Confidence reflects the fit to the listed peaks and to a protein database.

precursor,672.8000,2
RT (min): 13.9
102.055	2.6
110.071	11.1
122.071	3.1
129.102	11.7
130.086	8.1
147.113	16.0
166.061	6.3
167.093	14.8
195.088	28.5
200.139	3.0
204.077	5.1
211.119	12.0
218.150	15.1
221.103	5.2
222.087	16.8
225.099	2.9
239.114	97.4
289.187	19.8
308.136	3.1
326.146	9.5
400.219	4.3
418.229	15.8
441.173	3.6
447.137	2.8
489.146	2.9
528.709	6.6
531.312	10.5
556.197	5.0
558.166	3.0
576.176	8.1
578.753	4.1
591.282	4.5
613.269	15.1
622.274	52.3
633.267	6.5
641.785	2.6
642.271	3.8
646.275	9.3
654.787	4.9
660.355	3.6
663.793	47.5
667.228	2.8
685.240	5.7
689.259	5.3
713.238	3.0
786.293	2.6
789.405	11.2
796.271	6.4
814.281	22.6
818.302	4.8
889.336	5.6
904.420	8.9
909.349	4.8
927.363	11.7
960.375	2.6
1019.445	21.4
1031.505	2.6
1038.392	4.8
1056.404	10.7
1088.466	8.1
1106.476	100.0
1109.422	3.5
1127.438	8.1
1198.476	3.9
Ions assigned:
y1	147.113
y2	218.150
y3	289.187
y4	418.229
y5	531.312
y6	660.355
y7	789.405
y8	904.420
y9	1019.445
y10	1106.476
y11++	622.274
b2	239.114
b3	326.146
b4	441.173
b5	556.197
b6	685.240
b7	814.281
b8	927.363
b9	1056.404
b9++	528.709
b10	1127.438
b11	1198.476
y1-H2O	129.102
y1-NH3	130.086
y2-H2O	200.139
y4-H2O	400.219
y10-H2O	1088.466
y11-H2O++	613.269
b2-H2O	221.103
b3-H2O	308.136
b6-H2O	667.228
b7-H2O	796.271
b8-H2O	909.349
b9-H2O	1038.392
b10-H2O	1109.422
a2	211.119
a7	786.293
prec-H2O++	663.793
internal HS	225.099
internal SDDE	447.137
internal DDEE	489.146
E immonium	102.055
H immonium	110.071
Peptide matches:
* THSDDEEIEAAK (confidence 99%)
PTMs: none
Chemical formula: C54H85N15O25
Theoretical neutral mass: 1343.5841 Da
Mass error: +1.0 ppm
Matched intensity: 81%
Bond coverage: 11 of 11
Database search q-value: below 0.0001
Protein match: transaldolase (KIW84_042157, A0A9D5AMD5)
Position in protein: 250-261
Species: Pisum sativum
Observed mass: 1343.585 Da
Residues the ladder does not order: none

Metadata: The biological material was derived from Lathyrus oleraceus. Sample details: material: chloroplast membrane fraction; extract: sucrose gradient membrane fraction, in-gel tryptic digest. The digestion used trypsin. For these measurements the instrument was Orbitrap Eclipse.